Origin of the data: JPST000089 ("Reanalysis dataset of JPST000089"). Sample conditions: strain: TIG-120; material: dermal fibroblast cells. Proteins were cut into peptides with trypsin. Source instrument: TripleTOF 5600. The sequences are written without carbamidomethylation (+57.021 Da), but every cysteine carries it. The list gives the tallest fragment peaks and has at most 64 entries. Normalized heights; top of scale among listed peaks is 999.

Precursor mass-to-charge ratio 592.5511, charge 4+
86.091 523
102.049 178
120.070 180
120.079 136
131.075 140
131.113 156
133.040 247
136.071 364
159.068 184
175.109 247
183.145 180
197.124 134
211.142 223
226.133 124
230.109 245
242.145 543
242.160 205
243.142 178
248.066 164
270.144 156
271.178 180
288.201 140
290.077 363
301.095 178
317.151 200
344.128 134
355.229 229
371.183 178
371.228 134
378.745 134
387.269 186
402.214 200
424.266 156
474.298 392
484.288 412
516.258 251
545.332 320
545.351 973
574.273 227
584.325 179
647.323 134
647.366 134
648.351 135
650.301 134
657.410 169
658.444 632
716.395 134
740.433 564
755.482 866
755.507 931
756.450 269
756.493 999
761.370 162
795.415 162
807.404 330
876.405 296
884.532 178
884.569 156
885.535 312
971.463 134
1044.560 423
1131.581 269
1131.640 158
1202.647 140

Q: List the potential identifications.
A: LQLEYCSLSAASCEPLASVLR, 0.99

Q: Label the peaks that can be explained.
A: 755.482 y7 | 242.145 b2 | 1044.560 y9 | 474.298 y4 | 545.332 y5 | 876.405 b7-H2O | 1131.581 y10 | 355.229 b3 | 387.269 y3 | 271.178 y2-NH3 | 884.532 y8 | 288.201 y2 | 371.228 internal LASV | 647.323 b5